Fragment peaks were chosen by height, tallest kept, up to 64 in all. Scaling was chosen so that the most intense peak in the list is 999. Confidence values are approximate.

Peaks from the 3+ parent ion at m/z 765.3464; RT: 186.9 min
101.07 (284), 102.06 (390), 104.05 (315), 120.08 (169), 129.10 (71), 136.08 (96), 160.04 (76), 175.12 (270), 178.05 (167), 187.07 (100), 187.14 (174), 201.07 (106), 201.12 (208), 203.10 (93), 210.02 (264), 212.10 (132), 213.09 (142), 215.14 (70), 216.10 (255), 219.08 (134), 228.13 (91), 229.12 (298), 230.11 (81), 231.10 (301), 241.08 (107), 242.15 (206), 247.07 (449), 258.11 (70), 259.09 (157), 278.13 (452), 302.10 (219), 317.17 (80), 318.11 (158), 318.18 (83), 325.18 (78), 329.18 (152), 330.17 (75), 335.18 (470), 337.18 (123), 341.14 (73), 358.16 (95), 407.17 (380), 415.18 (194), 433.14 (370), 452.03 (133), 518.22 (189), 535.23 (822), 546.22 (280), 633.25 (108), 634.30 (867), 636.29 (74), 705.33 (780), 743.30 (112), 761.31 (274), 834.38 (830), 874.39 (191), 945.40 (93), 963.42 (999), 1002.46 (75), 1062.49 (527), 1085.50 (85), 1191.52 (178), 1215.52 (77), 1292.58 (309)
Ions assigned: [(963.42, "y8+"), (634.30, "y5+"), (834.38, "y7+"), (535.23, "y4+"), (705.33, "y6+"), (1062.49, "y9+"), (278.13, "y2+"), (247.07, "b2+"), (102.06, "Imm-E"), (407.17, "y3+"), (433.14, "b4+"), (104.05, "Imm-M"), (1292.58, "y11+"), (231.10, "internal-TE"), (229.12, "internal-DL"), (101.07, "Imm-Q"), (546.22, "b5+"), (761.31, "b7+"), (175.12, "y1+"), (216.10, "internal-SQ"), (302.10, "internal-DAD"), (201.12, "internal-LS"), (242.15, "internal-QL"), (415.18, "internal-DADL"), (874.39, "b8+"), (1191.52, "y10+"), (318.11, "b3+"), (259.09, "internal-EE"), (329.18, "internal-LSQ"), (213.09, "internal-TE-H2O"), (219.08, "a2+"), (212.10, "internal-QT-H2O"), (743.30, "b7-H2O+"), (633.25, "b6+"), (241.08, "internal-EE-H2O"), (187.07, "internal-DA"), (358.16, "internal-EVE"), (203.10, "internal-TE-CO"), (228.13, "internal-VQ"), (1085.50, "b10-H2O+"), (230.11, "internal-QT"), (1215.52, "b11-NH3+"), (1002.46, "b9+"), (330.17, "internal-TEV"), (258.11, "internal-QE")]
Proposed peptides:
1) MDADLSQLQTEVEEAVQECR (very strong)
Modifications: none | Chemical formula: C92H152N26O38S2 | Theoretical neutral mass: 2293.0202 Da | Precursor error: -1.2 ppm | Bonds covered: 18 of 19

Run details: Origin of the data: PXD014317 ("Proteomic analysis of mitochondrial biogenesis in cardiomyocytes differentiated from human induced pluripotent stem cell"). Organisms in this study: Homo sapiens and Mus musculus. Conditions of this sample: material: heart; time: neonatal (postnatal day 1); extract: mitochondria-enriched protein extract. Protein digestion was performed with trypsin. Spectrometer: Q Exactive.